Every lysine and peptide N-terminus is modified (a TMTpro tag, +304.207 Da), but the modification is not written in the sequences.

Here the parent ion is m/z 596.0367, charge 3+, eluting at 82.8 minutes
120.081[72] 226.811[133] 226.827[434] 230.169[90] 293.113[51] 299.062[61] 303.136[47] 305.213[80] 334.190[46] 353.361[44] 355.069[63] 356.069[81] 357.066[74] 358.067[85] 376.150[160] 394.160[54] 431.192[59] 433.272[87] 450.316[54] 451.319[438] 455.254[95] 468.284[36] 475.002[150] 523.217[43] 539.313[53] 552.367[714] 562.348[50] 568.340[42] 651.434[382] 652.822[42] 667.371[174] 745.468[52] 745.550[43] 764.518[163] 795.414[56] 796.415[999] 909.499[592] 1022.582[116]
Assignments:
whole tag: 305.21
y1+: 451.32
b2+: 539.31
y2+: 552.37
a3+: 568.34
y3+: 651.43
b4+: 667.37
y4+: 764.52
b5+: 796.42
b6+: 909.50
b7+: 1022.58
Best candidate: AYGAELILVTK - 0.99
Formula: C71[13C]14H142N14[15N]4O22
Calculated mass: 1785.0897 Da
Backbone bonds with an ion: 8 of 10
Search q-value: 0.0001

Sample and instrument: The protease here was trypsin. For these measurements the instrument was Orbitrap Fusion Lumos.